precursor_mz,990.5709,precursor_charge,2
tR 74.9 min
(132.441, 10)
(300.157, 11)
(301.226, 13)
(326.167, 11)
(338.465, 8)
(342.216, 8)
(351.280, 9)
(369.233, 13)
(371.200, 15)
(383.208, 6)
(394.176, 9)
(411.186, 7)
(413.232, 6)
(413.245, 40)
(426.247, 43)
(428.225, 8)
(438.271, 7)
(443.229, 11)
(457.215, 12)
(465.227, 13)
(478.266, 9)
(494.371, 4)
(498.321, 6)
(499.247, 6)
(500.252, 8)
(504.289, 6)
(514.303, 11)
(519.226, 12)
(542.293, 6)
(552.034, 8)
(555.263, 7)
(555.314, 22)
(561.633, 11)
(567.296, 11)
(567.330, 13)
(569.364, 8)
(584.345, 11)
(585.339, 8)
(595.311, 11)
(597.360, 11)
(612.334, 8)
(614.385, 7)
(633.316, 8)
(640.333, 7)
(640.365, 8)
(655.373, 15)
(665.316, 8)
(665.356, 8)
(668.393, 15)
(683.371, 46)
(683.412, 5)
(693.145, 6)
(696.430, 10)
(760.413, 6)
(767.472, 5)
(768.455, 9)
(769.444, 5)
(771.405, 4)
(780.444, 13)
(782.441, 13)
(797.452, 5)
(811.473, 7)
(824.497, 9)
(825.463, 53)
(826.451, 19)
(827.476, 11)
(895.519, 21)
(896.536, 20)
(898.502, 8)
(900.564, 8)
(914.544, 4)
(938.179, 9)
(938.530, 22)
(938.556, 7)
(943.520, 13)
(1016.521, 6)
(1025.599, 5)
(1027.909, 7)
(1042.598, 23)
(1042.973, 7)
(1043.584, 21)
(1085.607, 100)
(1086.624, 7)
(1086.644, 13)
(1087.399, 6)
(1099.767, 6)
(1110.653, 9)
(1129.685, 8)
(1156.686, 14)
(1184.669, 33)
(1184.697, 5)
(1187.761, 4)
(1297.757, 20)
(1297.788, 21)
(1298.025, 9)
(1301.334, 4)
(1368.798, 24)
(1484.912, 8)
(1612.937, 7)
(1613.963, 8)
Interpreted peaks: 426.247 [y4+]; 640.365 [y6+ +TL]; 825.463 [y8+ +GQ]; 938.530 [y9+ +L]; 1085.607 [y10+ +F]; 1184.669 [y11+ +V]; 1297.757 [y12+ +L]; 1368.798 [y13+ +A]; 499.247 [b5+]; 612.334 [b6+ +L]; 683.371 [b7+ +A]; 895.519 [b9+ +LV]; 1042.598 [b10+ +F]; 797.452 [y15-NH3++]; 595.311 [b6-NH3+]; 665.356 [b7-H2O+]; 655.373 [a7+]; 300.157 [internal GLE]
Possible sequences:
1. AQGLELALVFLGQTLGPPR	0.99
Chemical formula: C91H150N24O25
Mass error: +3.5 ppm
Explained intensity: 37%
Cleavages seen: 9 of 18

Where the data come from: Species: Homo sapiens. Sample details: strain: FreeStyle 293-F; material: cells; treatment: glucagon (1-29); dose: 1 µM; time: 10 min. Digestion: trypsin.